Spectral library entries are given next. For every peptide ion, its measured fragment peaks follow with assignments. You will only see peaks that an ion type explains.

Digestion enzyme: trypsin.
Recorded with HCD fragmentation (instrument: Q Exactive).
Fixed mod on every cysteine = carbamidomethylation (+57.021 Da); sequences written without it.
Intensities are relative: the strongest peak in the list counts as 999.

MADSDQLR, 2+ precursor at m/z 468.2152
158.09 127 y1-NH3
159.08 43 int AD-CO
175.07 74 int DS-CO
175.09 924 a2
175.12 585 y1
187.07 40 int AD
203.07 57 int DS
203.08 285 b2
244.09 84 int DQ
271.18 65 y2-NH3
288.20 73 y2
331.13 36 int SDQ
399.24 33 y3-NH3
416.26 460 y3
446.15 38 int DSDQ
531.29 157 y4
618.32 789 y5
715.33 47 y6-H2O
716.32 49 y6-NH3
733.35 999 y6
786.38 79 y7-H2O
804.38 828 y7
Confidence: confident

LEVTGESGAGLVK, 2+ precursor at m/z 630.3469
129.07 15 int GA
129.10 161 y1-H2O
130.09 48 y1-NH3
141.07 19 int TG-H2O
147.11 115 y1
159.08 29 int TG
171.11 18 int GL
173.13 99 int VT-CO
183.11 37 int VT-H2O
187.07 28 int GE
201.12 140 int VT
215.14 759 a2
225.12 33 b2-H2O
229.12 28 int EV
240.13 57 int VTG-H2O
243.13 999 b2
246.18 50 y2
258.14 15 int VTG
273.12 14 int SGAG
274.10 40 int GES
288.12 21 int TGE
299.17 15 int GAGL
312.16 24 int EVT-H2O
324.19 29 b3-H2O
330.16 15 int EVT
341.22 13 int AGLV
342.20 64 b3
359.27 30 y3
387.19 17 int EVTG
416.29 92 y4
443.25 19 b4
487.32 29 y5
544.35 62 y6
760.42 53 y8
799.43 16 y9-H2O
817.44 293 y9
900.47 23 y10-H2O
918.49 405 y10
1017.55 215 y11
1146.59 22 y12
Confidence: confident

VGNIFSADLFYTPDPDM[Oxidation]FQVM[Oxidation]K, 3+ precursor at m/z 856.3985
120.08 572 immonium F
129.10 126 a2
130.09 62 y1-NH3
136.08 999 immonium Y
147.11 103 y1
157.10 71 b2
185.09 208 int PD-CO
201.12 61 int DL-CO
213.09 423 int PD
229.12 47 int DL
230.15 40 y2-CH4SO
237.12 85 int YT-CO
261.16 61 int IF
265.12 64 int YT
271.14 392 b3
274.10 89 int SAD
276.13 60 int FQ
283.14 52 int FY-CO
285.16 92 int GNI
294.15 224 y2
311.14 53 int FY
314.13 76 int TPD
329.22 41 y3-CH4SO
356.23 218 a4
360.12 63 int PDM[Oxidation]
375.20 51 y3-H2O
376.19 79 y3-NH3
384.22 109 b4
393.21 104 y3
412.18 56 int FYT
421.17 66 int FSAD
482.23 343 y8-CH4SO++
507.19 46 int PDM[Oxidation]F
514.23 425 y8++
521.27 47 y4
531.29 80 b5
588.28 133 y10-CH4SO++
604.34 43 y5-CH4SO
620.27 293 y10++
635.25 72 int PDM[Oxidation]FQ
638.79 52 y11-CH4SO++
668.34 90 y5
670.80 49 y11++
719.27 59 int PDPDM[Oxidation]F
734.31 72 int PDM[Oxidation]FQV
786.37 40 b8-H2O
787.37 46 b8-NH3
804.38 142 b8
815.38 91 y6
817.36 38 y13-NH3++
882.40 60 y14++
899.46 237 b9-H2O
900.45 167 b9-NH3
917.47 153 b9
930.40 56 y7
963.46 450 y8-CH4SO
1027.46 464 y8
1046.52 58 b10-H2O
1047.51 92 b10-NH3
1064.54 119 b10
1142.49 43 y9
1175.54 285 y10-CH4SO
1239.53 254 y10
1276.59 46 y11-CH4SO
Confidence: confident

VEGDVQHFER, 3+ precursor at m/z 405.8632
110.07 365 immonium H
120.08 675 immonium F
158.09 189 y1-NH3
175.12 999 y1
201.12 558 a2
229.12 228 b2
294.65 230 y4++
304.16 282 y2
349.67 128 y5-H2O++
350.17 157 y5-NH3++
451.23 540 y3
494.23 156 y8++
549.75 147 y9-H2O++
588.29 881 y4
698.33 120 y5-H2O
699.32 223 y5-NH3
716.35 396 y5
Confidence: confident

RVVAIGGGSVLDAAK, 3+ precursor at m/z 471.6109
112.09 81 immonium R-NH3
120.08 101 b2-NH3++
129.10 250 y1-H2O
130.09 82 y1-NH3
147.11 151 y1
201.12 77 y2-NH3
218.15 52 y2
270.18 44 b5++
271.18 999 y3-H2O
289.18 110 y3
298.70 45 b6++
355.24 53 b3
398.29 98 a4
404.21 99 y4
426.28 562 b4
511.37 134 a5
517.30 275 y5
539.36 137 b5
596.39 70 b6
616.37 88 y6
653.40 33 b7
760.43 45 y8
779.46 43 b9-H2O
817.44 31 y9
874.47 56 y10
Confidence: confident

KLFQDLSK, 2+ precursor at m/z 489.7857
120.08 308 immonium F
129.10 999 y1-H2O
130.09 164 y1-NH3
147.11 197 y1
216.13 65 y2-H2O
224.18 59 b2-H2O
225.16 40 b2-NH3
234.14 168 y2
242.19 48 b2
347.23 129 y3
462.25 121 y4
572.31 39 y5-H2O
573.29 65 y5-NH3
590.31 93 y5
615.31 114 b5-NH3
632.34 87 b5
737.38 390 y6
850.46 281 y7
Confidence: confident